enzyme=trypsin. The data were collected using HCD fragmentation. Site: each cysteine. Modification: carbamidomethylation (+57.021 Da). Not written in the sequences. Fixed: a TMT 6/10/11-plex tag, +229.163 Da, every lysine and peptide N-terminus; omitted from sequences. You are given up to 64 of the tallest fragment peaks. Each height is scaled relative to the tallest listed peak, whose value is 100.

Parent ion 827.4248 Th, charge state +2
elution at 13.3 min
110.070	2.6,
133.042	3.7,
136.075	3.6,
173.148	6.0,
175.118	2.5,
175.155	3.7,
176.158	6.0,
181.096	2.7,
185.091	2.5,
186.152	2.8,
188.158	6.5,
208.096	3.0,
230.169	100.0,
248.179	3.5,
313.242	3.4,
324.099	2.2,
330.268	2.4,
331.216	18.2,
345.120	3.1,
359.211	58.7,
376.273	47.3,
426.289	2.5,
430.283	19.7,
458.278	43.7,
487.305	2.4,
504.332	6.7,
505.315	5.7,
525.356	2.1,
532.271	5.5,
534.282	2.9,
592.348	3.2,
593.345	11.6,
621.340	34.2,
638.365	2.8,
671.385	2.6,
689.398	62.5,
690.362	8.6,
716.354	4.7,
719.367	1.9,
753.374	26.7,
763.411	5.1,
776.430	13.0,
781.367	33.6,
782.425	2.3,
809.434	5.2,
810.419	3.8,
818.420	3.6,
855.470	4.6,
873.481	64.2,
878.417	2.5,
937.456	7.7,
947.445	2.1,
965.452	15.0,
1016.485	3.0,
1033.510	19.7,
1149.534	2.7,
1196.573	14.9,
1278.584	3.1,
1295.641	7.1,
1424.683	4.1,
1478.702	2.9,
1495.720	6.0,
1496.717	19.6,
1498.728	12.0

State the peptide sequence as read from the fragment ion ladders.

At charge 2+, a precursor m/z of 827.4248 gives a neutral mass of 1652.835 Da.

y ions, from the C-terminus, starting at water plus a proton (19.018):
y1 376.273: +357.255 = K(+229.16)
y2 505.315: +129.042 = E
y3 592.348: +87.033 = S
y4 689.398: +97.050 = P
y5 776.430: +87.032 = S
y6 873.481: +97.051 = P
y7 1033.510: +160.029 = C(+57.02)
y8 1196.573: +163.063 = Y
y9 1295.641: +99.068 = V
The gap from the last y ion to the whole peptide (MH+) is 358.20, which corresponds to E with the terminal +229.16

Start at 1.007 (a proton) and follow the b series from the N-terminus:
b1 359.211: +358.204 = E with the terminal +229.16
b2 458.278: +99.067 = V
b3 621.340: +163.062 = Y
b4 781.367: +160.027 = C(+57.02)
b5 878.417: +97.050 = P
b6 965.452: +87.035 = S
b8 1149.534: +184.082 = possibly P + S
b9 1278.584: +129.050 = E
MH+ less water exceeds the last b ion by 357.25, corresponding to K(+229.16)

EVYCPSPSEK matches; calculated mass 1652.849 Da.

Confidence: 0.99
Peak labels:
376.273 → y_1+ +K
505.315 → y_2+ +E
592.348 → y_3+ +S
689.398 → y_4+ +P
776.430 → y_5+ +S
873.481 → y_6+ +P
1033.510 → y_7+ +C
1196.573 → y_8+ +Y
1295.641 → y_9+ +V
359.211 → b_1+ +E
458.278 → b_2+ +V
621.340 → b_3+ +Y
781.367 → b_4+ +C
878.417 → b_5+ +P
965.452 → b_6+ +S
1149.534 → b_8+ +PS
1278.584 → b_9+ +E
487.305 → y_2-H2O+
671.385 → y_4-H2O+
855.470 → y_6-H2O+
1016.485 → y_7-NH3+
947.445 → b_6-H2O+
331.216 → a_1+
430.283 → a_2+
593.345 → a_3+
753.374 → a_4+
937.456 → a_6+
818.420 → p-H2O++
185.091 → int PS
324.099 → int YC
345.120 → int CPS
133.042 → imm. C(cam)
136.075 → imm. Y
230.169 → whole tag